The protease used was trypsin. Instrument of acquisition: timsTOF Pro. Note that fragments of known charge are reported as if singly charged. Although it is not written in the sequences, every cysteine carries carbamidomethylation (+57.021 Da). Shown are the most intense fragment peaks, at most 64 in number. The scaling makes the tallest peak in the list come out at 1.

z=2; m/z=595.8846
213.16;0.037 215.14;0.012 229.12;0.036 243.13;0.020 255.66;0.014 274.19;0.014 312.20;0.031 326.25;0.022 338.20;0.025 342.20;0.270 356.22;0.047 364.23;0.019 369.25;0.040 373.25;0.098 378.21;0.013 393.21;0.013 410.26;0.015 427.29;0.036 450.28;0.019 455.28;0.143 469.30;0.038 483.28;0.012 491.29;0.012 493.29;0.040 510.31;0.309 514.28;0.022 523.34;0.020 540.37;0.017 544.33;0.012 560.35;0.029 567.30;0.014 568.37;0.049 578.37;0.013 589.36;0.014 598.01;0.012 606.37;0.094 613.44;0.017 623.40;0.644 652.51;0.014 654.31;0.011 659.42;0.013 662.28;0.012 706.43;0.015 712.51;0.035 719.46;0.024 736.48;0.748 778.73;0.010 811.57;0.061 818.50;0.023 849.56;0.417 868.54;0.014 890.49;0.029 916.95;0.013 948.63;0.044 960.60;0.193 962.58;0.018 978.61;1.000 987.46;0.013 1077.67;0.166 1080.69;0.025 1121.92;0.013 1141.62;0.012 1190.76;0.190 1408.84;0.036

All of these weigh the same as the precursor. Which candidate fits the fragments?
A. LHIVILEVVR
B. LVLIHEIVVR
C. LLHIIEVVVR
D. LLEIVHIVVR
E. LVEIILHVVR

E fits best. Match counts for b and y ions: 5 for A, 7 for B, 5 for C, 9 for D and 13 for E.

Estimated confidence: 0.99
Fragment annotation: 213.16: b2, 215.14: internal EI-28, 229.12: internal VE, 243.13: internal EI, 274.19: y2, 312.20: y5^2, 338.20: internal EII-18, 342.20: b3, 356.22: internal EII, 364.23: internal ILH, 373.25: y3, 427.29: a4, 455.28: b4, 469.30: internal EIIL, 493.29: y4-17, 510.31: y4, 540.37: a5, 568.37: b5, 606.37: y5-17, 623.40: y5, 736.48: y6, 849.56: y7, 960.60: y8-18, 978.61: y8, 1077.67: y9, 1190.76: p